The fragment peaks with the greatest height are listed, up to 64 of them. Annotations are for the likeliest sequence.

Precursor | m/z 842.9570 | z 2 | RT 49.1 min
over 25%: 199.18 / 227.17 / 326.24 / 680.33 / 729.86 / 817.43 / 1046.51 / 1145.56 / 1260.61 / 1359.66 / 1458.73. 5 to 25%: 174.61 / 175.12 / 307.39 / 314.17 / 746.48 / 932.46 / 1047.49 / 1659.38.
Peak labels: {"175.12": "y1", "817.43": "y7", "932.46": "y8", "1145.56": "y10", "1359.66": "y12", "680.33": "y12++", "1458.73": "y13", "729.86": "y13++", "227.17": "b2", "326.24": "b3", "199.18": "a2", "314.17": "int. VVD"}
Possible sequences:
  IIVVDVNDGKEAWAR [very high]
Theoretical neutral mass: 1683.8944 Da | Error: +3.0 ppm | Cleavages seen: 6 of 14 | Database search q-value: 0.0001 | Source protein: S-(hydroxymethyl)glutathione dehydrogenase (ASPBRDRAFT_33715, A0A1L9U8G9) | Protein positions: 222-236 | Species: Aspergillus brasiliensis

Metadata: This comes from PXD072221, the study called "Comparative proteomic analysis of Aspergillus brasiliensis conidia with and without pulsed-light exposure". Organism(s): Aspergillus brasiliensis CBS 101740. Sample conditions: strain: CBS 101740; material: conidia; treatment: pulsed light; dose: 1.24 J/cm2. Protein digestion was performed with trypsin. Analysis was carried out on Q Exactive HF.